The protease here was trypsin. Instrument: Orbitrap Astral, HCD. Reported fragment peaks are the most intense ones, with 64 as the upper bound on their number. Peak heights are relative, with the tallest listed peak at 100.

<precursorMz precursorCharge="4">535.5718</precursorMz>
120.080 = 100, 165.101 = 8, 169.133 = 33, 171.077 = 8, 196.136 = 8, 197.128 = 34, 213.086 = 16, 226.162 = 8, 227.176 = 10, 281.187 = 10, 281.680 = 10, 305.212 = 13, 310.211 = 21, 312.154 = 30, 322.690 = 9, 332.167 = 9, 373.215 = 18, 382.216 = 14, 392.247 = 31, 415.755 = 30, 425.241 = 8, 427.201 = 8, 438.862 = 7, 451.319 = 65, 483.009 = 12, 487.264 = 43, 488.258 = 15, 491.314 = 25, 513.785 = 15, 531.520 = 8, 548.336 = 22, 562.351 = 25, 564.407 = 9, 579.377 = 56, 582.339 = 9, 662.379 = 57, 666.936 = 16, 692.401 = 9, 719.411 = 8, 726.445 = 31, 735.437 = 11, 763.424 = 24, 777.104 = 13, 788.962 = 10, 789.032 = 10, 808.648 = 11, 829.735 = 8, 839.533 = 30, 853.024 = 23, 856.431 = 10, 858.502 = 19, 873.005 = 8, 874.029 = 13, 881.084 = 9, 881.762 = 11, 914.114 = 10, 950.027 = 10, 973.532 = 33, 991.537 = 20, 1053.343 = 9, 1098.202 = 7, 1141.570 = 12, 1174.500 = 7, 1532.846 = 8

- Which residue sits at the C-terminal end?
  Lysine, symbol K.

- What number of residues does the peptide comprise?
  Number of residues: 14.

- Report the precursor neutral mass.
  First m/z − 1.00728, then × 4: 2138.258 Da.

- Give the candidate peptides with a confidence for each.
  (+304.21)-SVGNTIDPVILFQK(+304.21)
Assignment confidence: 99%

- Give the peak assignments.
  y(1)+ (451.319), y(1)++ (226.162), y(2)+ (579.377), y(3)+ (726.445), y(4)+ (839.533), b(1)+ (392.247), b(2)+ (491.314), b(3)+ (548.336), b(4)+ (662.379), b(5)+ (763.424), b(7)+ (991.537), y(2)-NH3+ (562.351), y(2)-NH3++ (281.680), b(6)-H2O+ (858.502), b(7)-H2O+ (973.532), PV-CO internal (169.133), PV internal (197.128), DP internal (213.086), IL internal (227.176), PVI internal (310.211), DPV internal (312.154), IDPV internal (425.241), imm(F) (120.080), intact tag (305.212)

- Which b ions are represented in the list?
  b1, b2, b3, b4, b5 and b7.

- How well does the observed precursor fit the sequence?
  theoretical_mz=535.5722; error=-0.7 ppm.

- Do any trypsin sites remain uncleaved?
  None present.

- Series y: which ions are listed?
  y1, y2, y3 and y4.